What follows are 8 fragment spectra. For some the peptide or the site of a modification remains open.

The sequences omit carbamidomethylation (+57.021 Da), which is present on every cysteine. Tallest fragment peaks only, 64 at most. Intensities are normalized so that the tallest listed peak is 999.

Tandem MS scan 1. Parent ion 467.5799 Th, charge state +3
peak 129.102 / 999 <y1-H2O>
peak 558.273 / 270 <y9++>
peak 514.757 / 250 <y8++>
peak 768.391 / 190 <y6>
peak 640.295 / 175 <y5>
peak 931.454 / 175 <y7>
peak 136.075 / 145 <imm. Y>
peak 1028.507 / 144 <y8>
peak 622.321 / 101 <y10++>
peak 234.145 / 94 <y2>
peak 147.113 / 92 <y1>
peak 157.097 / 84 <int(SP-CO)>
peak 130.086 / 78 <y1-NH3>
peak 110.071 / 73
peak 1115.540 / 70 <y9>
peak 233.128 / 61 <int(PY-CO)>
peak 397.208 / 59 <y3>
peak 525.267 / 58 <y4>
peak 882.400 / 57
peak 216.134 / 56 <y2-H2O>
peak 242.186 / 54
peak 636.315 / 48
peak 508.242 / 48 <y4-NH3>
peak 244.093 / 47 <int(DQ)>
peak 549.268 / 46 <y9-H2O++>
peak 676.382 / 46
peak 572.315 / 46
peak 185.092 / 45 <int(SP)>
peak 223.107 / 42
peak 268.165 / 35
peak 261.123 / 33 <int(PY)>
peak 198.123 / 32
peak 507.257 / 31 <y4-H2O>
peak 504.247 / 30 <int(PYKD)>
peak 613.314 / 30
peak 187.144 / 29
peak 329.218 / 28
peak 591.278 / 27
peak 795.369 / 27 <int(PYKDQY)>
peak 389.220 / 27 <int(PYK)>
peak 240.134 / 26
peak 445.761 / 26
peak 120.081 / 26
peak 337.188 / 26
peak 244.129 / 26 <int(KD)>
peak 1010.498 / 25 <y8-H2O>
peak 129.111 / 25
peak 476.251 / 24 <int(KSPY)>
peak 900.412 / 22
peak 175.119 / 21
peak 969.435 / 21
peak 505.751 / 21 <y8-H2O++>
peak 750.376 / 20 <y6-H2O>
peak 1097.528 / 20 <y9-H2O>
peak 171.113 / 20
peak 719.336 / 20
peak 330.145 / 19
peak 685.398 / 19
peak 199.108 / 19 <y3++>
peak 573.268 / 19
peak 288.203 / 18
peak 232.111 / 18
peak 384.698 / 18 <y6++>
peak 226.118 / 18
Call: (+42.01)-IKSPYKDQYSK via the M+2 peak, 0.90
Precursor neutral mass: 1399.718 Da (M+2 peak)

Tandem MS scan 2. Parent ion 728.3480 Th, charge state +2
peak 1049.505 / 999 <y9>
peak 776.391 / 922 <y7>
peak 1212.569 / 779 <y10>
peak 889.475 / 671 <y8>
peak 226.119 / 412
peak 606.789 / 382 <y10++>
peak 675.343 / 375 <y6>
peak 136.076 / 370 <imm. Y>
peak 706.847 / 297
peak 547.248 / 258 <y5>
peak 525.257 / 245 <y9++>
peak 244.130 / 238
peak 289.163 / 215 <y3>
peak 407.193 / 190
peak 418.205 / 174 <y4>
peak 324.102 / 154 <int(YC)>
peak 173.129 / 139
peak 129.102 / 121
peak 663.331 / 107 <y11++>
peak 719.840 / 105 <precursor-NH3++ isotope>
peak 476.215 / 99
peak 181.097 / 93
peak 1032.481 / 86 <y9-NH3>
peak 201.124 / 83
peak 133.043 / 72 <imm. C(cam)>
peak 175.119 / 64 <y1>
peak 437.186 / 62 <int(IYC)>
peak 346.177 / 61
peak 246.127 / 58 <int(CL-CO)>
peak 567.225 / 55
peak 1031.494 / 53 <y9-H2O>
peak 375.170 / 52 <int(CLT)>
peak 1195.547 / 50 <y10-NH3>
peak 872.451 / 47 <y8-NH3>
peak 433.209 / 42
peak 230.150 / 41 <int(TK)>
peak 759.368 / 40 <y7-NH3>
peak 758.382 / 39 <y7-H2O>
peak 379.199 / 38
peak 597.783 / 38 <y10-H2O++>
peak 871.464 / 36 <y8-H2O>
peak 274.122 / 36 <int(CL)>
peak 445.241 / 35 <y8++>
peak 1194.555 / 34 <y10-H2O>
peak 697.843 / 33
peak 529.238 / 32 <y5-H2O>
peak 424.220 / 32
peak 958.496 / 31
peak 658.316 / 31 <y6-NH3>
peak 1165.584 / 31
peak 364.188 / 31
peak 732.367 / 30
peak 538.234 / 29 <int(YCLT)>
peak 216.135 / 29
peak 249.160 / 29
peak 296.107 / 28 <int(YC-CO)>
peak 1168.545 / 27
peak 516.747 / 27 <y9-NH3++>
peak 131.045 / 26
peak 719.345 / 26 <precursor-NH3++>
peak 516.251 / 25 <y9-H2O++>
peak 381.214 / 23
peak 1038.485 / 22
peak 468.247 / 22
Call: (+42.01)-SIYCLTKEEGGR via the M+1 peak, 0.90
Precursor neutral mass: 1454.681 Da (M+1 peak)

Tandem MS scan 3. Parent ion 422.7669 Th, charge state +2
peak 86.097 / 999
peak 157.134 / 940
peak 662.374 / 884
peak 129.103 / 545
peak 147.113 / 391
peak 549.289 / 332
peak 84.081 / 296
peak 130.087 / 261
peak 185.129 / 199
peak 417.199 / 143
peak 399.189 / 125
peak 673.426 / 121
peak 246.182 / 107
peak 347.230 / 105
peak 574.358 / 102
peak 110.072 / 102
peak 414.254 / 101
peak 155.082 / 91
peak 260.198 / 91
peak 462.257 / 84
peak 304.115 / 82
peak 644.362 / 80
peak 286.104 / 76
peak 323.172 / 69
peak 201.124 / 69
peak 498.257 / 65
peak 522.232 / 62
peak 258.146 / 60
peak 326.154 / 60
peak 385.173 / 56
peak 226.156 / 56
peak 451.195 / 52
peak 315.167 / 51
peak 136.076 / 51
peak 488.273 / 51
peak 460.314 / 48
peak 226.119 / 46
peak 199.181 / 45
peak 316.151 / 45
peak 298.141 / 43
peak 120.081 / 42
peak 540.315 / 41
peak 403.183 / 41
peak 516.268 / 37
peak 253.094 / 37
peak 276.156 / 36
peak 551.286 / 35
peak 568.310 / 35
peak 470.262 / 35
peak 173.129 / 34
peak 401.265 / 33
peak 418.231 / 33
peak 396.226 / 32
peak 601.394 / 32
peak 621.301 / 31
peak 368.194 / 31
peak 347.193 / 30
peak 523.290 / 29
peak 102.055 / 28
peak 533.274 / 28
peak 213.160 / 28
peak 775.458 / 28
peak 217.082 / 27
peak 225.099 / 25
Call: no reliable match
Precursor neutral mass: 843.519 Da

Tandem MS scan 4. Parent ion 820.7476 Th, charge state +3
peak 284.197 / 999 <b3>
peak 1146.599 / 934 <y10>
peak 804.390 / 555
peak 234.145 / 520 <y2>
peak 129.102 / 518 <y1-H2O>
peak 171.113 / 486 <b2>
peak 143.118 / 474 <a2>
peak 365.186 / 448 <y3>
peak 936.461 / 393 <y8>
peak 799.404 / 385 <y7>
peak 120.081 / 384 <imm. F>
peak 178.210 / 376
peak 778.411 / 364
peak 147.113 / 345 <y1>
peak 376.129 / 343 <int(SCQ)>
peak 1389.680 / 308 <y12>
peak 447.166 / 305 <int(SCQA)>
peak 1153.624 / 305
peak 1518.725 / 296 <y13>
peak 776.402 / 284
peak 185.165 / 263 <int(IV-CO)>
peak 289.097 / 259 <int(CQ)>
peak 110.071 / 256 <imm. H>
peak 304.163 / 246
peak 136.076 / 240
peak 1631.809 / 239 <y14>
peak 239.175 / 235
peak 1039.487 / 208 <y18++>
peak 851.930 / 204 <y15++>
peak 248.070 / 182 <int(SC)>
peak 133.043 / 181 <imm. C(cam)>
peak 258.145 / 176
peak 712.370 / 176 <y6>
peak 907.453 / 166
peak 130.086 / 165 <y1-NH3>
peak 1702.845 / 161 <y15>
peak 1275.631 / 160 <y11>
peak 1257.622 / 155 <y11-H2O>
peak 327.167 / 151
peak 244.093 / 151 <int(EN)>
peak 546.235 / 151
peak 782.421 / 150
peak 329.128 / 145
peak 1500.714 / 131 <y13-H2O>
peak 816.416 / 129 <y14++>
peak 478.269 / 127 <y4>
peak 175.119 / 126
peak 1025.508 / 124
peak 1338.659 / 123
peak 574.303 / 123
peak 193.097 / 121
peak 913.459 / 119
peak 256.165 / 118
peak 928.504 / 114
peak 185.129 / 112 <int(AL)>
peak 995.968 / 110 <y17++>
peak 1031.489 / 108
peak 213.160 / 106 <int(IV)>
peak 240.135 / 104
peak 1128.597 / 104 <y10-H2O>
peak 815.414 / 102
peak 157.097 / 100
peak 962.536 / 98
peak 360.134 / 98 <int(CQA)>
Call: GLIVSCQALENEPLHSSFIMSK, 0.99
Precursor neutral mass: 2459.221 Da

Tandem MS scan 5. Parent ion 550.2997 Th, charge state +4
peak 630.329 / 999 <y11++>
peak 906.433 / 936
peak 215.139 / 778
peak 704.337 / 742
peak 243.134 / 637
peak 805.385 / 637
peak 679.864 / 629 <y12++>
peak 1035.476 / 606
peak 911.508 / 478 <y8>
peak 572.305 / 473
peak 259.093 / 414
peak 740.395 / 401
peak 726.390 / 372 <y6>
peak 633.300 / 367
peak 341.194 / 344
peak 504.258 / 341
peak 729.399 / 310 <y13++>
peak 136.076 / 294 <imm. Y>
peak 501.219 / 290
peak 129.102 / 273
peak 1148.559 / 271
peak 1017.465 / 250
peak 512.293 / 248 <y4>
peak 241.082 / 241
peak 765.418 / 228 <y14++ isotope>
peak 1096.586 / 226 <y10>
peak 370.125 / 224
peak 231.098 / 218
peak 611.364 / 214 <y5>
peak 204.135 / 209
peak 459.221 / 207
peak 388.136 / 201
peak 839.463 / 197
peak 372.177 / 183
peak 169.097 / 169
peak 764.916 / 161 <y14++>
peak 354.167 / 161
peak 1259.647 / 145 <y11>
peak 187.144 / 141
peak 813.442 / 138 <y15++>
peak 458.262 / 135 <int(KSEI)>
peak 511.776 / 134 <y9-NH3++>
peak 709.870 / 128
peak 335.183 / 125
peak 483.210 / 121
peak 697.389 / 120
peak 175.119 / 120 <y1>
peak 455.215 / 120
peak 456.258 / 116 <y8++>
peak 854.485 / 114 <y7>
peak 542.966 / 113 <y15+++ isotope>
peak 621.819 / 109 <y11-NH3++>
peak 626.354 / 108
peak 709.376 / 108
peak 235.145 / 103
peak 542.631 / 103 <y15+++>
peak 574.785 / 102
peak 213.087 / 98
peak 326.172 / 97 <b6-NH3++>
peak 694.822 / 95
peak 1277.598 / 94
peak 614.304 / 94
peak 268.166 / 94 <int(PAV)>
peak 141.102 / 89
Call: (+42.01)-AKSEIPAVVYGQGKDVSHLR via the M+2 peak, 0.99
Precursor neutral mass: 2197.170 Da (M+2 peak)

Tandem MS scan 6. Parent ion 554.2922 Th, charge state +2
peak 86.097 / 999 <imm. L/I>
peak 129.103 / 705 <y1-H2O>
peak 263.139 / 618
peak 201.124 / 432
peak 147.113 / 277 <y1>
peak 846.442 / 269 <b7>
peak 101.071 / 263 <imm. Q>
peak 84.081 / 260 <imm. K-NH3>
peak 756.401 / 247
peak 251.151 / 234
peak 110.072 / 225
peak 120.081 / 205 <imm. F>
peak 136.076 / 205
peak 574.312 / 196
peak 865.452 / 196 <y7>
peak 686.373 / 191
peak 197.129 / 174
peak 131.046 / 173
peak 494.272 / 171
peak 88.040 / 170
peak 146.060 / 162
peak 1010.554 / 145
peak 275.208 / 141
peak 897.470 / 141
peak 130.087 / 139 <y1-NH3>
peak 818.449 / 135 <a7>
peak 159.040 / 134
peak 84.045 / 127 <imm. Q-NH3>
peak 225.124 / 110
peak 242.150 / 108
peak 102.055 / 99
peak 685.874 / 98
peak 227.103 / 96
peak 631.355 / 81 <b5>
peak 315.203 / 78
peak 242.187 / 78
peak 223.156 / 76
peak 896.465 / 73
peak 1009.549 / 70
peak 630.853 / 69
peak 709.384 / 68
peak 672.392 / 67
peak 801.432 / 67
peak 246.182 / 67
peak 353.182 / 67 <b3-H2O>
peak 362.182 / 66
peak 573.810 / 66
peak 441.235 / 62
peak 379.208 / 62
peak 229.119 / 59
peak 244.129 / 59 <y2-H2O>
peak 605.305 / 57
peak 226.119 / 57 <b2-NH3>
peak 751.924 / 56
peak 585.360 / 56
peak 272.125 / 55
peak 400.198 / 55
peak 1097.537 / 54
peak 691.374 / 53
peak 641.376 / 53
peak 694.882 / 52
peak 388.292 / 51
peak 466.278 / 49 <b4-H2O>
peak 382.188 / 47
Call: KNQLFNTN(+0.98)K, 0.80; KNQLFN(+0.98)TNK, 0.10; KN(+0.98)QLFNTNK, 0.05
Precursor neutral mass: 1106.570 Da

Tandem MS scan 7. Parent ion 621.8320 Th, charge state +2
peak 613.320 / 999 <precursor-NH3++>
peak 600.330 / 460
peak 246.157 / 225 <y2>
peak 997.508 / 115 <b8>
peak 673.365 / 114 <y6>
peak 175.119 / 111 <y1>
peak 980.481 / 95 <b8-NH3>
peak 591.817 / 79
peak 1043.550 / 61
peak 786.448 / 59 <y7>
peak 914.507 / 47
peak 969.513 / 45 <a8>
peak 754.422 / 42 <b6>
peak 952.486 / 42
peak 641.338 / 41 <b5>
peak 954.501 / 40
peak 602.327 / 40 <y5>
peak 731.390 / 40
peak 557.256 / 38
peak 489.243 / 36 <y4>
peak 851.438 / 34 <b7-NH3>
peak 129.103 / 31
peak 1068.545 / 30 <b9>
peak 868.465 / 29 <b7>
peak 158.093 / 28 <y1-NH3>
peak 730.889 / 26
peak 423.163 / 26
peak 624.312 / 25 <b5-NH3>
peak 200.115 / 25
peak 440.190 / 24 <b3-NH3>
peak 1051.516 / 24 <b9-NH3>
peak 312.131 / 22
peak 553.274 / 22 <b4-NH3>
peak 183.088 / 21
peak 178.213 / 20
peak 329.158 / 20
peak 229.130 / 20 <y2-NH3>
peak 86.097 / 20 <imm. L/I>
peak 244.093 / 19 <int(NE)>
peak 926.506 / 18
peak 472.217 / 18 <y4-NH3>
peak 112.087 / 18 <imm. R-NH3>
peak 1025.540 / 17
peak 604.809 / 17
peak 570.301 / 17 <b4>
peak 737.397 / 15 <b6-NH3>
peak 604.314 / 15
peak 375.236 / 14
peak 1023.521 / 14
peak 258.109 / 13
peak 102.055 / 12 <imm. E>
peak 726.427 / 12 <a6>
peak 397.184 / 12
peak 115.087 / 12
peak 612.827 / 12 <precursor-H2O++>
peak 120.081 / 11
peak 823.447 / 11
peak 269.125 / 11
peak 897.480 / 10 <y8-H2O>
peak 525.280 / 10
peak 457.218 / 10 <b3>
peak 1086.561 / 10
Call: (+42.01)-REQ(+0.98)IAINEAR, 0.90
Precursor neutral mass: 1241.649 Da

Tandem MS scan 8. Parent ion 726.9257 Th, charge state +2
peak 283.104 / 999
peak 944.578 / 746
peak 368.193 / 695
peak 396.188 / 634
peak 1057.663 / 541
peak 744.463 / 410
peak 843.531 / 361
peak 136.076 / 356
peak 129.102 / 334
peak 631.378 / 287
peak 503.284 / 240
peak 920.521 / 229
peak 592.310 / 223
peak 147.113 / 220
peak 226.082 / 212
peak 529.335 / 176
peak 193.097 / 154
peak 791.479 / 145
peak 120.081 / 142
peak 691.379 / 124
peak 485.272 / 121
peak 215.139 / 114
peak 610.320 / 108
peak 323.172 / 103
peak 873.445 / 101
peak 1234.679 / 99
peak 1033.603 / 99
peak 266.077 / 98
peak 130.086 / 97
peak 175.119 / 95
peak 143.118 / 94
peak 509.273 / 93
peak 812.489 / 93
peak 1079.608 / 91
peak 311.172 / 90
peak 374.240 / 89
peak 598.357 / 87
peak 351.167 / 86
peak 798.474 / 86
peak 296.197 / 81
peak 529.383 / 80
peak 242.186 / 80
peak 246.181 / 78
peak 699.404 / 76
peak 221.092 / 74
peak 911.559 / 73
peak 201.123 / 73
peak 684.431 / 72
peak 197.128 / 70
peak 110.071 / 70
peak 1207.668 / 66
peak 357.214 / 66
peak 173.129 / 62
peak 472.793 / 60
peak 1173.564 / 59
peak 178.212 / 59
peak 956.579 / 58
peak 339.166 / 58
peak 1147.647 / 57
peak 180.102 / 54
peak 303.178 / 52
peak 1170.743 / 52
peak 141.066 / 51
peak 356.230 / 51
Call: no confident match
Precursor neutral mass: 1451.837 Da

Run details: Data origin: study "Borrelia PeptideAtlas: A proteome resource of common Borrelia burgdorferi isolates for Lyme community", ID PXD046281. Organism: Borreliella burgdorferi.